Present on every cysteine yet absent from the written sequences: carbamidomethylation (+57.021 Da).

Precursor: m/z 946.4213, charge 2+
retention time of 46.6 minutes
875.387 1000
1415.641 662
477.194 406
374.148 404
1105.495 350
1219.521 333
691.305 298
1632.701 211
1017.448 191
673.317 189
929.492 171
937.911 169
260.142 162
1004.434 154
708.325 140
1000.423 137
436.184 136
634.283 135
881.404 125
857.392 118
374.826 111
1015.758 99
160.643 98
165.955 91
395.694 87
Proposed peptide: MKGCPVNTEPSGPTCEK
Assignment confidence: 99%
Modified residues: only the fixed ones | Share of listed intensity explained: 72% | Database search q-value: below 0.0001 | Source protein: Holocytochrome c-type synthase (HCCS, P53701) | Neutral mass: 1890.828 Da
Marked peaks:
875.387 1000 y8
1415.641 662 y13
477.194 406 b4
374.148 404 ?
1105.495 350 ?
1219.521 333 y11
691.305 298 y6
1632.701 211 y15
1017.448 191 b9
673.317 189 b6
929.492 171 ?
937.911 169 parent-NH3 2+
260.142 162 b2
1004.434 154 y9
708.325 140 y13 2+
1000.423 137 b9-NH3
436.184 136 y3
634.283 135 y5
881.404 125 ?
857.392 118 ?
374.826 111 ?
1015.758 99 ?
160.643 98 ?
165.955 91 ?
395.694 87 ?

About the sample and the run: Species in the dataset: Homo sapiens and Mus musculus. Peptides were produced with trypsin as the protease. What were the spectra measured on? Q Exactive.